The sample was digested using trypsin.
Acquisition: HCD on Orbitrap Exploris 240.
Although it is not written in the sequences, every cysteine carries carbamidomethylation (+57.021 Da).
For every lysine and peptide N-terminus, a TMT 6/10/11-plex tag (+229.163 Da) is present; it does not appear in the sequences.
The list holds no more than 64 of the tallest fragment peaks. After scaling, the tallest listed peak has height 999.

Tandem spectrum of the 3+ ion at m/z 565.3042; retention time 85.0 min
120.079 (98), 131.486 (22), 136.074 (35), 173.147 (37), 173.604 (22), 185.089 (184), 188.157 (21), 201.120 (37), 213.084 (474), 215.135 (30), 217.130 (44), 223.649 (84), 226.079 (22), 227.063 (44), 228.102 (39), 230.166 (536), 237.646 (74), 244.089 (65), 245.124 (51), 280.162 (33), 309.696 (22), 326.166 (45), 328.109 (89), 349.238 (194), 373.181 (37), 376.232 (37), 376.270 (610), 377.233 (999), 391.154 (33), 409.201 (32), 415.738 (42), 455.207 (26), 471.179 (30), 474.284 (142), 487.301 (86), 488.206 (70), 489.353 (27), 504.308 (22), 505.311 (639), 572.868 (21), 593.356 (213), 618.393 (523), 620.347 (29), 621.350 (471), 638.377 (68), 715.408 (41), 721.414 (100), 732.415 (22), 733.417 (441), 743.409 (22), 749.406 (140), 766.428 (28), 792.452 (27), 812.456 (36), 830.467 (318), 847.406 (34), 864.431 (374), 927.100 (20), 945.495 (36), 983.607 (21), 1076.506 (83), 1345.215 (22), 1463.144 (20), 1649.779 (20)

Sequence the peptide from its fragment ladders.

The precursor appears at m/z 565.3042 with charge 3+; its neutral mass is 1692.891 Da.

The y series goes from the C-terminus, and its starting value is water plus a proton (19.018):
y1 376.270: +357.252 = K(+229.16)
y2 505.311: +129.041 = E
y3 618.393: +113.082 = L/I
y4 733.417: +115.024 = D
y5 830.467: +97.050 = P
y6 945.495: +115.028 = D
Step from the final y ion to the whole peptide (MH+): 748.40 = a gap (residues unknown)

b ions read from the N-terminal end; the starting point is a proton (1.007):
b1 377.233: +376.226 = F with the terminal +229.16
b2 474.284: +97.051 = P
b3 621.350: +147.066 = F
b4 749.406: +128.056 = Q
b5 864.431: +115.025 = D
b7 1076.506: +212.075 = tentatively D + P, order unknown
Remaining mass between the last b ion and MH+ - H2O: 599.38 = a gap (residues unknown)

We match the spectrum to FPFQDPDLEK, calculated mass 1692.913 Da. The masses do not tell L from I, so that choice is not read from the ladders.

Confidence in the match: high
Ions assigned: 120.079 immonium F, 185.089 DP-28 internal, 213.084 DP internal, 217.130 PF-28 internal, 230.166 tag ion, 244.089 QD internal, 245.124 PF internal, 326.166 PDL internal, 328.109 DPD internal, 349.238 a1, 373.181 PFQ internal, 376.270 y1, 377.233 b1, 391.154 FQD internal, 415.738 y5(2+), 455.207 PDLE internal, 474.284 b2, 487.301 y2-18, 488.206 PFQD internal, 505.311 y2, 593.356 a3, 618.393 y3, 621.350 b3, 715.408 y4-18, 721.414 a4, 733.417 y4, 749.406 b4, 812.456 y5-18, 830.467 y5, 847.406 b5-17, 864.431 b5, 945.495 y6, 1076.506 b7